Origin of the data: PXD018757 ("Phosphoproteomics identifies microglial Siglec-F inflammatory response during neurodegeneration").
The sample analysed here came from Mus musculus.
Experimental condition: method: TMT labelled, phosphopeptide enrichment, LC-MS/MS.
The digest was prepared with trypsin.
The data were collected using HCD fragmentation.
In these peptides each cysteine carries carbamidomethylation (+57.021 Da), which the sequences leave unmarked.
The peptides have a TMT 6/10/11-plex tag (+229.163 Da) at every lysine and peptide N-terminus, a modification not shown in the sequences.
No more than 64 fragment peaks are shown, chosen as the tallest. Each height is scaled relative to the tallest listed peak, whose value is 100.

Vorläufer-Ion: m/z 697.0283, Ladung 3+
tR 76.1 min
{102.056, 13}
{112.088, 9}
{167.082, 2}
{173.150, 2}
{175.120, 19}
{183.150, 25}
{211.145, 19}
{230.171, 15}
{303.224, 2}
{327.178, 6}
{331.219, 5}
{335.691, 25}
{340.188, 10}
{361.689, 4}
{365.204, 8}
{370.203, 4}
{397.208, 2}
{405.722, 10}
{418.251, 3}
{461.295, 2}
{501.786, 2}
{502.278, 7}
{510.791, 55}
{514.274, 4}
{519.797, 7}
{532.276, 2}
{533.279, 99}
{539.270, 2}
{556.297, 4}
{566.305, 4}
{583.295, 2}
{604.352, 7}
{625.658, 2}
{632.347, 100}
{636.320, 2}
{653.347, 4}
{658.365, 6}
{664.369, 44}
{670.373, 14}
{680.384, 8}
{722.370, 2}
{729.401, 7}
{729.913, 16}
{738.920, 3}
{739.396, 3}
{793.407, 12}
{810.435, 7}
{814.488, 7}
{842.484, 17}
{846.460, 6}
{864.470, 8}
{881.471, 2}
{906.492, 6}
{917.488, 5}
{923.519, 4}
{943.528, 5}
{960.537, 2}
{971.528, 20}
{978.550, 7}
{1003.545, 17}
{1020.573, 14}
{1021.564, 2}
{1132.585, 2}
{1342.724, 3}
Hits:
  TSDVPLEPLAS(ph)PNQRR: 99%
Chemical formula: C83[13C]4H147N25[15N]O31P
Monoisotopic mass: 2088.0568 Da
Error: +3.0 ppm
Matched intensity: 82%
Protein: Family with sequence similarity 171, member A1 (Fam171a1, A2ATK9)
Location: 839-854
Taxon: Mus musculus
Precursor neutral mass: 2088.063 Da
Residues the ladder does not order: P8-S11, P12-R15
Peak annotations: imm(E) = 102.056, imm(R-NH3) = 112.088, y1 = 175.120, int(PL-CO) = 183.150, int(PL) = 211.145, whole tag = 230.171, a1 = 303.224, y5-NH3(2+) = 327.178, b1 = 331.219, y5(2+) = 335.691, int(PLE) = 340.188, y6-H3PO4(2+) = 370.203, y7-H3PO4(2+) = 405.722, b2 = 418.251, y9-H3PO4(2+) = 510.791, b3 = 533.279, y4-NH3 = 556.297, a4 = 604.352, b4 = 632.347, y5-NH3 = 653.347, p-H3PO4(3+) = 664.369, y5 = 670.373, y12-H3PO4(2+) = 680.384, b5 = 729.401, y13-H3PO4(2+) = 729.913, y6-H3PO4 = 739.396, y7-H3PO4 = 810.435, a6 = 814.488, b6 = 842.484, y8-H3PO4 = 923.519, a7 = 943.528, b7 = 971.528, y9-H3PO4 = 1020.573